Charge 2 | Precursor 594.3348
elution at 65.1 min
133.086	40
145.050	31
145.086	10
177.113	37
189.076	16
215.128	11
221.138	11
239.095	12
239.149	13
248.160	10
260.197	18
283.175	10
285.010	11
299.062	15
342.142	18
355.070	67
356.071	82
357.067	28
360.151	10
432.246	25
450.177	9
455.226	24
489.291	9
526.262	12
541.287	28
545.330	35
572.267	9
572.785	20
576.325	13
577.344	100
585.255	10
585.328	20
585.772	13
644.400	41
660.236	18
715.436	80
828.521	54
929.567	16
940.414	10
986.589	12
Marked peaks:
* 715.436 = y7
* 828.521 = y8
* 644.400 = y6
* 545.330 = y5
* 432.246 = y4
* 455.226 = b6-H2O
* 585.328 = precursor-H2O^2
* 342.142 = b5-H2O
* 260.197 = y2
* 929.567 = y9
* 526.262 = b7-H2O
* 986.589 = y10
* 360.151 = b5
Shortlist:
1) GGSGTLAVIGDLK (secure, 99%)
Molecular formula: C51H90N14O18; Calculated mass: 1186.6558 Da; Explained intensity: 36%; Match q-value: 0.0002; Taxon: Dehalococcoides mccartyi; Neutral mass: 1186.655 Da; Order not shown by the fragments: G1-S3, G10-D11, L12-K13

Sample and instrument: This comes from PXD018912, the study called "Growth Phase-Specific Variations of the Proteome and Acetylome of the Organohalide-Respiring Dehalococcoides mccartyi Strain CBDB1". Source organism: Dehalococcoides mccartyi CBDB1. Sample conditions: strain: CBDB1; material: cells; medium: carbonate-buffered synthetic medium with acetate, hydrogen and 1,2,3-trichlorobenzene. The protein sample was treated with trypsin for digestion.